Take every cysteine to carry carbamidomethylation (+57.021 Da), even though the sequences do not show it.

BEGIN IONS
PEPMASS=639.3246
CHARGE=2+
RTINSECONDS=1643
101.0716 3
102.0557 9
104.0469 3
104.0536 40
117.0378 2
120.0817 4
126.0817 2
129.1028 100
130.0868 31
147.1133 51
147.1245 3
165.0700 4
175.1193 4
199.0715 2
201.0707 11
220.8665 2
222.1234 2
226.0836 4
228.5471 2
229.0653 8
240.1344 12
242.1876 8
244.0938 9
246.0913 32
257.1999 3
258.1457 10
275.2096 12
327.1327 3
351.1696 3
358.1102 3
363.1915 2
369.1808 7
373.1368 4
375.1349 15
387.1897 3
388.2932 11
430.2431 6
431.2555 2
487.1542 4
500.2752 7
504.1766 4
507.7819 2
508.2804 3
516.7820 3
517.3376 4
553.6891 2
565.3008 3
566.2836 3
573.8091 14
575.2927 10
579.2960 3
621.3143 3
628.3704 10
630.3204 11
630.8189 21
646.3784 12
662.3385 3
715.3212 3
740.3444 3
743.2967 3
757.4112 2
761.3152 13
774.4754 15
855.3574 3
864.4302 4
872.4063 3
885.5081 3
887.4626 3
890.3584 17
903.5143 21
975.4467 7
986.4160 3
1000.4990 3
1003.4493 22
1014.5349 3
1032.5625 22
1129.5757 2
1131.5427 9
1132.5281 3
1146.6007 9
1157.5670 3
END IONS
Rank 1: MNEEKEELKK
Probability: 0.99
Elemental formula: C53H92N14O20S; Precursor mass error: +1.1 ppm; Explained intensity: 84%; Protein: TNFAIP3-interacting protein 1 (TNIP1, Q15025); Organism: Homo sapiens; Observed mass: 1276.635 Da; Order not shown by the fragments: none
Fragment assignments:
- 102.0557: imm E
- 104.0536: imm M
- 129.1028: y1-H2O
- 130.0868: y1-NH3
- 147.1133: y1
- 226.0836: NE-H2O internal
- 229.0653: b2-NH3
- 240.1344: EK-H2O internal
- 242.1876: LK internal
- 244.0938: NE internal
- 246.0913: b2
- 257.1999: y2-H2O
- 258.1457: EK internal
- 275.2096: y2
- 358.1102: b3-NH3
- 369.1808: EEK-H2O internal
- 373.1368: NEE internal
- 375.1349: b3
- 387.1897: EEK internal
- 388.2932: y3
- 487.1542: b4-NH3
- 500.2752: KEEL internal
- 504.1766: b4
- 507.7819: y8-H2O++
- 508.2804: y8-H2O++ isotope
- 516.7820: y8++
- 517.3376: y4
- 573.8091: y9++
- 628.3704: y5-H2O
- 630.3204: p-H2O++
- 630.8189: p-NH3++
- 646.3784: y5
- 743.2967: b6-H2O
- 761.3152: b6
- 774.4754: y6
- 885.5081: y7-H2O
- 890.3584: b7
- 903.5143: y7
- 975.4467: a8
- 986.4160: b8-NH3
- 1003.4493: b8
- 1032.5625: y8
- 1129.5757: y9-NH3
- 1131.5427: b9
- 1146.6007: y9

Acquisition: The analysed material came from Homo sapiens. Sample conditions: material: cell line; strain: PEO1. The digesting enzyme was trypsin. Ions fragmented via HCD.